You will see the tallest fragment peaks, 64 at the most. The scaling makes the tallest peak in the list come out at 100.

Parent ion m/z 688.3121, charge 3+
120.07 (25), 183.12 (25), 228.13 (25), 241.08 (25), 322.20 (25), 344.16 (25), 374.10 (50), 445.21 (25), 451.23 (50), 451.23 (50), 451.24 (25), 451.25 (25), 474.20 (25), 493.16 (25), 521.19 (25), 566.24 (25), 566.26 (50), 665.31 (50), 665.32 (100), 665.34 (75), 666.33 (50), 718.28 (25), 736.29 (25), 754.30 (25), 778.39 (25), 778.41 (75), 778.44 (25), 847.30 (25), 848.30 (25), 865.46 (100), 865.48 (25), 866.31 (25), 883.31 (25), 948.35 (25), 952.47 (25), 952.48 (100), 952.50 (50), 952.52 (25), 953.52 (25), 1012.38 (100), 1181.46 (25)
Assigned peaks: 451.23: y_3 +EFR, 566.26: y_4 +D, 665.32: y_5 +V, 778.41: y_6 +I, 865.46: y_7 +S, 952.47: y_8 +S, 883.31: b_7, 374.10: b_3-H2O, 948.35: b_8-CH4SO
Possible peptides:
1. EM[Oxidation]DFNTEEVSSIVDEFR: 90%
Molecular formula: C87H131N21O35S
Calculated monoisotopic mass: 2061.8837 Da
Matched intensity: 31%
Backbone bonds with an ion: 7 of 16
Stretches of unproven order: E1-E7, E8-V9, E15-R17

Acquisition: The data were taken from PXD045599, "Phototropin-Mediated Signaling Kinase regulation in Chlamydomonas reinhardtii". The biological source of the sample is Chlamydomonas reinhardtii. Protease for the digest: trypsin. Run on TripleTOF 5600.